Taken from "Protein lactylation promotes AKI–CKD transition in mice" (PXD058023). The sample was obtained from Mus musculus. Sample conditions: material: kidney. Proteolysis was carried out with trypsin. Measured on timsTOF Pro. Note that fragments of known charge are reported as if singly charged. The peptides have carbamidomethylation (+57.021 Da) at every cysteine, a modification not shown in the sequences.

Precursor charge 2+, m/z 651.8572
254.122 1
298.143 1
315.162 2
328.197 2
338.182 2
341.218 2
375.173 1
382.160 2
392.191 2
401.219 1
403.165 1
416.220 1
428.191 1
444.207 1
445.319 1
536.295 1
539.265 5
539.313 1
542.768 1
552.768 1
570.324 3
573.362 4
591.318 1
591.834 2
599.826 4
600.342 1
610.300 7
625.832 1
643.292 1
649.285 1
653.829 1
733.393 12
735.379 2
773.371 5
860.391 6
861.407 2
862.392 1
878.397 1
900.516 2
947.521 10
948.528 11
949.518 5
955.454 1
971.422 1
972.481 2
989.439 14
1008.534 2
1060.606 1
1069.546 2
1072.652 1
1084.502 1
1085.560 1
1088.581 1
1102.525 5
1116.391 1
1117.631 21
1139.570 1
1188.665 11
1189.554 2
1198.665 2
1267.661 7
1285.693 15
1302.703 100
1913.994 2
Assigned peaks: {"y(5)": 573.362, "y(6)": 733.393, "y(7)": 947.521, "y(8)": 1060.606, "y(9)": 1117.631, "y(10)": 1188.665, "b(5)": 570.324, "b(8)": 972.481, "b(9)": 1085.560, "b(4)-H2O": 338.182, "b(8)-NH3": 955.454, "b(10)-NH3": 1139.570, "parent": 1302.703, "internal CEL": 403.165, "y(7) 13C": 948.528}
Match: NAGLK(hib)CELLAK
Certainty: 90%
Other possibilities: none
Modified residues: hydroxyisobutyrylation on K5
Error: -1.1 ppm
Backbone bonds with an ion: 8 of 10
Protein: Cystathionine beta-synthase (Cbs, Q91WT9)
Neutral mass: 1301.700 Da
Order taken from the database: E7-L8, A10-K11